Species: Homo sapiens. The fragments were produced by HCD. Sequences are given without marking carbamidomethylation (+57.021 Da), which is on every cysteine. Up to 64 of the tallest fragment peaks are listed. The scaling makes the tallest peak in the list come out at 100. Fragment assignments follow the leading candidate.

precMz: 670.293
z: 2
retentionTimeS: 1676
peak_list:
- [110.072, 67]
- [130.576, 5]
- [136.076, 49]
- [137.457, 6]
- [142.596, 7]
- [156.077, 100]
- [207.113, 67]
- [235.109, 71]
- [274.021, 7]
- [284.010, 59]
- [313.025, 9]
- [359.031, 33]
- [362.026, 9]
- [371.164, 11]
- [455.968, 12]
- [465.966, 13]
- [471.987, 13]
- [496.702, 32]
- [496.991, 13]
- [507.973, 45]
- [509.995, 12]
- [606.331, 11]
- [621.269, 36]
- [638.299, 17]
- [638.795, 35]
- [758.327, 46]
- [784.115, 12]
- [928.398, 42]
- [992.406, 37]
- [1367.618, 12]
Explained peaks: 156.077 = y_1+, 235.109 = b_2+, 207.113 = a_2+, 110.072 = imm(H), 136.076 = imm(Y), 758.327 = y_6+, 928.398 = y_8-CH4SO+, 992.406 = y_8+, 621.269 = y_5+, 496.702 = y_8++, 638.299 = p-CH4SO++, 371.164 = y_3+
First choice: AYISM[+15.9949]HSYSQH (99%)
Modifications: oxidation on M5; Elemental formula: C58H82N16O19S; Calculated mass: 1338.5663 Da; Intensity explained: 65%; Species: Homo sapiens; Observed mass: 1338.571 Da